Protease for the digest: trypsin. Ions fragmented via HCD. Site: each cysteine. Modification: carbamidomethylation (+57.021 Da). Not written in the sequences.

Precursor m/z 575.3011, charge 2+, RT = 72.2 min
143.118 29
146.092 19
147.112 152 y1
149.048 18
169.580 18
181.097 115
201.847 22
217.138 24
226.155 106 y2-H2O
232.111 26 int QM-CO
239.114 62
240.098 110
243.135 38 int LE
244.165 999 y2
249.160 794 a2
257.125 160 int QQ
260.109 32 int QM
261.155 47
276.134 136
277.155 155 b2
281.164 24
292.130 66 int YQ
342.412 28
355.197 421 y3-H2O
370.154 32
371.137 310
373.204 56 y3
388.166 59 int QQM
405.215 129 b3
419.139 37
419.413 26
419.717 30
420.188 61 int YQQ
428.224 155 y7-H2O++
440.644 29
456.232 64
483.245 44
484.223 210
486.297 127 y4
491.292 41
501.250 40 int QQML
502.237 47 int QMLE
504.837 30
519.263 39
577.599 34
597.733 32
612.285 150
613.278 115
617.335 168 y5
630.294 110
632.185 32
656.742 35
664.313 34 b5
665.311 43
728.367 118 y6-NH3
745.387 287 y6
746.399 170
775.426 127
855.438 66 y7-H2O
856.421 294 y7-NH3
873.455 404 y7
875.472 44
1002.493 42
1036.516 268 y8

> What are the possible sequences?
IYQQMLEPK
Assignment confidence: high, 99%

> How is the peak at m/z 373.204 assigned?
The signal at m/z 373.204 is annotated y3: the last 3 residues (EPK), charge 1+.

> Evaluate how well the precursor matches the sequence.
The m/z should be 575.3023 in theory, so the error is -2.0 ppm.

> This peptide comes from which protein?
NADH-quinone oxidoreductase subunit B (nuoB, Q6MIR4, Bdellovibrio bacteriovorus), residues 105 to 113.

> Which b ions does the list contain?
b2, b3 and b5.